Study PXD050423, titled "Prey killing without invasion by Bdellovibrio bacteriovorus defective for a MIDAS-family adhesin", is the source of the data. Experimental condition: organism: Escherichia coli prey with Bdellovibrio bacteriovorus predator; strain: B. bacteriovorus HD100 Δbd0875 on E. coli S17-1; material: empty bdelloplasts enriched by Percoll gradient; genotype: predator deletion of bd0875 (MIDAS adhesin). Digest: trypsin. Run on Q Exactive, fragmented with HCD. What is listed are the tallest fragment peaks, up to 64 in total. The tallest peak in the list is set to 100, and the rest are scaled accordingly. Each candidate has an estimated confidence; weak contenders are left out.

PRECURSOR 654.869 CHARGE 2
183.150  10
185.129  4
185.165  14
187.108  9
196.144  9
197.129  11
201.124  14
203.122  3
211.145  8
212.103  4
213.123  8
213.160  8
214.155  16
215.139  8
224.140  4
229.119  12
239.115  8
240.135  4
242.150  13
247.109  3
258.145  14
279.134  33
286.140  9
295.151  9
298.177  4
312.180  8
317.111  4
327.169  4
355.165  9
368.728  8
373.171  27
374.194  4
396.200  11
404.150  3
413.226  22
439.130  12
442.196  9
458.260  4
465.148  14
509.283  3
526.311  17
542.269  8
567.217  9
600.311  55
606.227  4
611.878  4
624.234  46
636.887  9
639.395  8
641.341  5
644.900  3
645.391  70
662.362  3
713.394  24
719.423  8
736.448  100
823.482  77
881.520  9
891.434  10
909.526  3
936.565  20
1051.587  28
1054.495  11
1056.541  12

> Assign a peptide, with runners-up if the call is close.
SGLDLSPIITHR (confidence 0.99)

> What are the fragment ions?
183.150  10 int(PI-CO)
185.129  4 unknown
185.165  14 unknown
187.108  9 unknown
196.144  9 unknown
197.129  11 int(IT-H2O)
201.124  14 int(LS)
203.122  3 unknown
211.145  8 int(PI)
212.103  4 unknown
213.123  8 unknown
213.160  8 unknown
214.155  16 unknown
215.139  8 int(IT)
224.140  4 unknown
229.119  12 int(LD)
239.115  8 int(TH)
240.135  4 b3-H2O
242.150  13 unknown
247.109  3 unknown
258.145  14 b3
279.134  33 unknown
286.140  9 int(GLD)
295.151  9 y2-NH3
298.177  4 int(LSP)
312.180  8 y2
317.111  4 unknown
327.169  4 unknown
355.165  9 b4-H2O
368.728  8 y6^2
373.171  27 b4
374.194  4 unknown
396.200  11 y3-NH3
404.150  3 unknown
413.226  22 y3
439.130  12 unknown
442.196  9 unknown
458.260  4 unknown
465.148  14 unknown
509.283  3 y4-NH3
526.311  17 y4
542.269  8 unknown
567.217  9 unknown
600.311  55 unknown
606.227  4 unknown
611.878  4 unknown
624.234  46 unknown
636.887  9 unknown
639.395  8 y5
641.341  5 unknown
644.900  3 unknown
645.391  70 unknown
662.362  3 unknown
713.394  24 unknown
719.423  8 y6-NH3
736.448  100 y6
823.482  77 y7
881.520  9 unknown
891.434  10 unknown
909.526  3 unknown
936.565  20 y8
1051.587  28 y9
1054.495  11 unknown
1056.541  12 unknown

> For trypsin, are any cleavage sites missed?
No, none.

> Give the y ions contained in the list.
y2, y3, y4, y5, y6, y7, y8 and y9.

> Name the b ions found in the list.
b3 and b4.